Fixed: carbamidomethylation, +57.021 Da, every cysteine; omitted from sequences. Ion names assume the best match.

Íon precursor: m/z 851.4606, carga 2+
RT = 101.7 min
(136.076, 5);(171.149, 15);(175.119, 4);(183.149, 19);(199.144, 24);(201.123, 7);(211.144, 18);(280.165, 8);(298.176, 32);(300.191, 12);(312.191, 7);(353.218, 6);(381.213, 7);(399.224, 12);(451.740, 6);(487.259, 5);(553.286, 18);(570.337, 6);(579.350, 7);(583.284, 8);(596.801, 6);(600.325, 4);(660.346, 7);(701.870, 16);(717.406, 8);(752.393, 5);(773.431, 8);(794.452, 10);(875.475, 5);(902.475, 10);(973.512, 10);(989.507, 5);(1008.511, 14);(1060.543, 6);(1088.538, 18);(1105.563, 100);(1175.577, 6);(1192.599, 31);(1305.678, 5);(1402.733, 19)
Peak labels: 583.284 y5 | 1008.511 y9 | 1105.563 y10 +P | 553.286 y10++ | 1192.599 y11 +S | 596.801 y11++ | 1305.678 y12 +L | 1402.733 y13 +P | 701.870 y13++ | 752.393 y14++ +T | 199.144 b2 +VV | 300.191 b3 +T | 1088.538 y10-NH3 | 1175.577 y11-NH3 | 579.350 b6-H2O | 171.149 a2 | 183.149 int PL-CO | 201.123 int VT | 211.144 int PL | 280.165 int VTP-H2O | 298.176 int VTP | 312.191 int TPL | 399.224 int TPLS | 660.346 int PPTNLH
Suggested sequence: VVTPLSPPTNLHLEAN [probable, 90%]
Molecular formula: C76H124N20O24 | Calculated monoisotopic mass: 1700.9097 Da | Precursor mass error: -1.8 ppm | Intensity explained: 79% | Cleavages seen: 7 of 15 | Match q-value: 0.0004 | Source protein: Fibronectin (FN1, P02751) | Cleavage: one end was not made by the enzyme

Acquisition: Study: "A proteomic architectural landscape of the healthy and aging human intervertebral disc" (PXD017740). Source organism: Homo sapiens. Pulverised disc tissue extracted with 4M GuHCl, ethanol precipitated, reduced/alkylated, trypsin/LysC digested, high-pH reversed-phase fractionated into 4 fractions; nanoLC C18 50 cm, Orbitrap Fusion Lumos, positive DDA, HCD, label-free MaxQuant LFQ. Conditions of this sample: material: intervertebral disc; extract: 4M guanidine hydrochloride extract, tryptic peptides; fraction: high pH reversed-phase fraction 2. Digestion of the proteins employed trypsin. Spectra were recorded on Orbitrap Fusion Lumos using HCD fragmentation.